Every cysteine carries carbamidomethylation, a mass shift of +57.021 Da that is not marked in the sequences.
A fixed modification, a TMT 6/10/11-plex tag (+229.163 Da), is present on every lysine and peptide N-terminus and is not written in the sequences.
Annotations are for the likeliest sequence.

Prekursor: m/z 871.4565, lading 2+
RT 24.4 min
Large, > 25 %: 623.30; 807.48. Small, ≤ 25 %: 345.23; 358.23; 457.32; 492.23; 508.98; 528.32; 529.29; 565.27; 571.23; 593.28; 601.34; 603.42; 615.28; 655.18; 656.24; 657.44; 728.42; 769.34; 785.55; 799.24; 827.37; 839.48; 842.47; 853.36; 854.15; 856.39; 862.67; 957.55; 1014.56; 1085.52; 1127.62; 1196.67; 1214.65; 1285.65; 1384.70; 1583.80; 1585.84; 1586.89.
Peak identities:
615.28,y6
728.42,y7
957.55,y10
1085.52,y11
1285.65,y13
1384.70,y14
358.23,b1
457.32,b2
657.44,b4
785.55,b5
842.47,b6
1014.56,b8
1127.62,b9
1214.65,y12 or b10
862.67,precursor-H2O++
Plausible peptides:
  QVAEQGGDLSPAANR | 99%
PTMs: only the fixed ones
Formula: C69[13C]4H121N22[15N]O26
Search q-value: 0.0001
Source protein: Serine/threonine-protein kinase 10 (STK10, O94804)
Residues: 429-443
Precursor neutral mass: 1740.898 Da
Residues the ladder does not order: A3-E4, G7-D8, S10-R15

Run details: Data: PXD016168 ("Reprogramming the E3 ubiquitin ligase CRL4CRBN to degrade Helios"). This one is from Homo sapiens. Conditions of this sample: run type: fraction series; strain: Jurkat; material: cells; health: T-cell acute lymphoblastic leukemia cell line; time: 4 hours; tmt channels: vehicle (DMSO) x3, ALV1 1 µM, ALV2 1 µM; fraction: 8. Proteins were proteolysed with trypsin. Acquisition details: instrument Orbitrap Fusion Lumos, fragmentation CID. Expect fragment mass errors of up to 0.5 m/z.